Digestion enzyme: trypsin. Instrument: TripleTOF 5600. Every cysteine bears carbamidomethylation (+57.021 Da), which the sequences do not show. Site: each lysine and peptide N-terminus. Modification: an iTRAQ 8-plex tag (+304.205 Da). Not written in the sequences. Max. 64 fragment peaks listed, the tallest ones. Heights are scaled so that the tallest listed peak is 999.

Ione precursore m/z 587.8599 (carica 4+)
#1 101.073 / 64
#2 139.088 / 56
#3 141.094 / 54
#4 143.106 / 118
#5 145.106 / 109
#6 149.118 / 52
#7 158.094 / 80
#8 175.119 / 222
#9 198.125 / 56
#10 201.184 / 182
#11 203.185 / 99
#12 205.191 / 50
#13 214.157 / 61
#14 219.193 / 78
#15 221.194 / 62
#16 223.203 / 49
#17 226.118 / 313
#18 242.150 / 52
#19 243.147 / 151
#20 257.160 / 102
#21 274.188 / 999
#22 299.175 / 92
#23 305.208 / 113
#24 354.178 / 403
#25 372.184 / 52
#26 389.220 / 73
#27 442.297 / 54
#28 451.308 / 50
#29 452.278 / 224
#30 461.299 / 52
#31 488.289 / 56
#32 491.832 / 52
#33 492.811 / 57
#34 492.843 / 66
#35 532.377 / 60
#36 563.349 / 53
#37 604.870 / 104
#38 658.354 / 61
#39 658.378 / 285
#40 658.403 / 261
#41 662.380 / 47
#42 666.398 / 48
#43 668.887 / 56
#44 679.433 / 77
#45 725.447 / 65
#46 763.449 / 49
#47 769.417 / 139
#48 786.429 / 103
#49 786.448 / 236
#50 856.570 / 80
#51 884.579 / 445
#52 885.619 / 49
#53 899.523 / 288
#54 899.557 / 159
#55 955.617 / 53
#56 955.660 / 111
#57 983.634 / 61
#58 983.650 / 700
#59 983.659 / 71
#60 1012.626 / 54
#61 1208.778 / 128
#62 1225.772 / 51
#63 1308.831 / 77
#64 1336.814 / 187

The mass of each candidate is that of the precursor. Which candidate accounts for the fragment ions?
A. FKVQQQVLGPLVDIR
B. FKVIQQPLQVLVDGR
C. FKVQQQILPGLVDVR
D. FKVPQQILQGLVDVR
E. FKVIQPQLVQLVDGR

D, FKVPQQILQGLVDVR.

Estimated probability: 99%
Ion assignments: 175.119: y1 | 274.188: y2 | 389.220: y3 | 488.289: y4 | 658.378: y6 | 786.448: y7 | 899.523: y8 | 1012.626: y9 | 452.278: b1 | 884.579: b2 | 983.650: b3 | 1208.778: b5 | 1336.814: b6 | 725.447: b7++ | 158.094: y1-NH3 | 257.160: y2-NH3 | 372.184: y3-NH3 | 769.417: y7-NH3 | 856.570: a2 | 955.660: a3 | 1308.831: a6 | 198.125: internal PQ-CO | 214.157: internal QI-CO | 226.118: internal PQ | 242.150: internal QI | 354.178: internal PQQ | 532.377: internal KV